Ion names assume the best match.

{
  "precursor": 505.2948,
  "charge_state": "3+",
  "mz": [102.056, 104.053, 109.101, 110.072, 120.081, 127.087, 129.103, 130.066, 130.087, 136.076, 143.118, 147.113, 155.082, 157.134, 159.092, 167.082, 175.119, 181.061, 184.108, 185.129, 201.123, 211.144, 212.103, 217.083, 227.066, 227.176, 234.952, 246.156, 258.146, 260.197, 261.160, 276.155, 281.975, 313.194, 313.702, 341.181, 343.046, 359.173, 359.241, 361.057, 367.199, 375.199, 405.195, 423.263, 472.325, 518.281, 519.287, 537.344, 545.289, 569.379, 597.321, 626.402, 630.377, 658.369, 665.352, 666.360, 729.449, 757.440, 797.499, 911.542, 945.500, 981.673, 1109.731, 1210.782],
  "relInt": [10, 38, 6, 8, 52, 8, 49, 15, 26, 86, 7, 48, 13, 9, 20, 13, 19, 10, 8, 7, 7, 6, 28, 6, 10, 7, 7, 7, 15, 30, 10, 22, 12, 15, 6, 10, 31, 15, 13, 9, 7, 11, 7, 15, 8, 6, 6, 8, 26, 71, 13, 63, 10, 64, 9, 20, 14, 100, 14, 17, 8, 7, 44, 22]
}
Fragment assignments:
175.119: y1
246.156: y2
359.241: y3
472.325: y4
569.379: y5
626.402: y6
313.702: y6++
545.289: b5
658.369: b6
757.440: b7
945.500: b9
630.377: a6
729.449: a7
258.146: internal-ASV
104.053: imm(M)
Peptide: MRASVLVMGPLLAR (99%)
Mods: none; Error: -0.5 ppm; Bond coverage: 9 of 13; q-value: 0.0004; Protein match: UDP-N-acetylglucosamine 1-carboxyvinyltransferase 1 (murAA, P70965); Location: 92-105; Order not shown by the fragments: M1-V5

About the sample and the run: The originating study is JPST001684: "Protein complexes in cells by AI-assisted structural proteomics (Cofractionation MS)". The sample was taken from Bacillus subtilis subsp. subtilis str. 168. Experimental condition: strain: 168. The proteins had been digested by trypsin. Recorded on Q Exactive.